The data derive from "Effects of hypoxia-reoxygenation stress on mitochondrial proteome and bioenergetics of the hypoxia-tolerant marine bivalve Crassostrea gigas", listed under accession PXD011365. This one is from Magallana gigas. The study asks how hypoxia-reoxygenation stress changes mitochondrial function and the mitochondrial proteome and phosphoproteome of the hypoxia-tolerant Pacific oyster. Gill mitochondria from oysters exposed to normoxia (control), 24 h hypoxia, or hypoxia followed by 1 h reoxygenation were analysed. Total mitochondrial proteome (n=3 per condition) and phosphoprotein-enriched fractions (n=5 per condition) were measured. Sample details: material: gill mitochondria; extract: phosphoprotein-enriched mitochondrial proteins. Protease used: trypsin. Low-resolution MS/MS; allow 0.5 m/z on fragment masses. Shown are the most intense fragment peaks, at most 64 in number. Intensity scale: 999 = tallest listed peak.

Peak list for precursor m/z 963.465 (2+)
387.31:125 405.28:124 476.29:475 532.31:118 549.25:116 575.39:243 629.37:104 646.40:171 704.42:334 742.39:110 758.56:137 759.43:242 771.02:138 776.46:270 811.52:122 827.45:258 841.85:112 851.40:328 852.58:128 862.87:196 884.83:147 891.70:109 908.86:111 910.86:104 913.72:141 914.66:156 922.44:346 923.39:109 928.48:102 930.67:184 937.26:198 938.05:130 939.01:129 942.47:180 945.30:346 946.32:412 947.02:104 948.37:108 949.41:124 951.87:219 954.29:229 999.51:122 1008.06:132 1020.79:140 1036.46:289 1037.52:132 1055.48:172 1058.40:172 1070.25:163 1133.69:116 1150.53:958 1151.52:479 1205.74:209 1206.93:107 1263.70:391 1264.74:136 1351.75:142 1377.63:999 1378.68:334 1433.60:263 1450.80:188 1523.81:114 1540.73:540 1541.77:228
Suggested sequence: SNALYNLNNAFEVAEEK [very high, 99%]
Modified residues: none
Monoisotopic mass: 1924.9167 Da
Share of listed intensity explained: 60%
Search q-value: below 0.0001
Order not fixed by the main ion series: S1-N2, E15-K17
Ions assigned: 405.28 -> y3, 476.29 -> y4, 532.31 -> b5-NH3, 549.25 -> b5, 575.39 -> y5, 646.40 -> b6-NH3, 704.42 -> y6, 759.43 -> b7-NH3, 771.02 -> y13++, 776.46 -> b7, 827.45 -> y14++, 851.40 -> y7, 852.58 -> y7 isotope, 862.87 -> y15++, 922.44 -> y8, 923.39 -> y8 isotope, 1036.46 -> y9, 1037.52 -> y9 isotope, 1150.53 -> y10, 1151.52 -> y10 isotope, 1263.70 -> y11, 1264.74 -> y11 isotope, 1351.75 -> b12, 1377.63 -> y12, 1378.68 -> y12 isotope, 1450.80 -> b13, 1540.73 -> y13, 1541.77 -> y13 isotope